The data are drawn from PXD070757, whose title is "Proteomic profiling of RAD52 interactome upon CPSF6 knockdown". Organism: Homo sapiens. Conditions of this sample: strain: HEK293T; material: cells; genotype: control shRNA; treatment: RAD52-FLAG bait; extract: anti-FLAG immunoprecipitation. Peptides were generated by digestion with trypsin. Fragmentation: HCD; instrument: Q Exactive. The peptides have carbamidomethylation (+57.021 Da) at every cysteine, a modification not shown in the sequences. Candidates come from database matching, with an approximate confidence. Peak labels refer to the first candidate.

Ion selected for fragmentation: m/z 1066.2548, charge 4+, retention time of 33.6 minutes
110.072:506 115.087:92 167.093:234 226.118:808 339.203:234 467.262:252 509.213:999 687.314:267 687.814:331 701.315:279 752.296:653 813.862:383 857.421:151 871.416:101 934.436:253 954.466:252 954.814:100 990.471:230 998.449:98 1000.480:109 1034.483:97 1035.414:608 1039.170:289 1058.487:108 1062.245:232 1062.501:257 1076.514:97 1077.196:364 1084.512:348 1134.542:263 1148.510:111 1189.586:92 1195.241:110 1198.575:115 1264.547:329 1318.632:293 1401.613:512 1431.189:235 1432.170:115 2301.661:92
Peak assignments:
509.21,y4
752.30,y6
1035.41,y9
1148.51,y10
990.47,y18++
1084.51,y20++
1431.19,y26++
954.47,y26+++
1264.55,b11
1401.61,b12
701.32,b12++
813.86,b14++
934.44,b16++
998.45,b17++
226.12,int. PQ
339.20,int. PQL
467.26,int. PQLQ
110.07,imm. H
Interpretation: YNSCRPNMALGHPQLQQVTSPSRPSHAVIPADQDCSSR
Probability: 90%
Other possibilities: none
Modified residues: only the fixed ones
Molecular formula: C176H281N59O59S3
Calculated monoisotopic mass: 4260.9964 Da
Bond coverage: 11 of 37
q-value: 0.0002
Order not fixed by the main ion series: Y1-G11, P13-Q14, L15-Q16, T19-S20, P21-V28, P30-D32, Q33-D34, C35-R38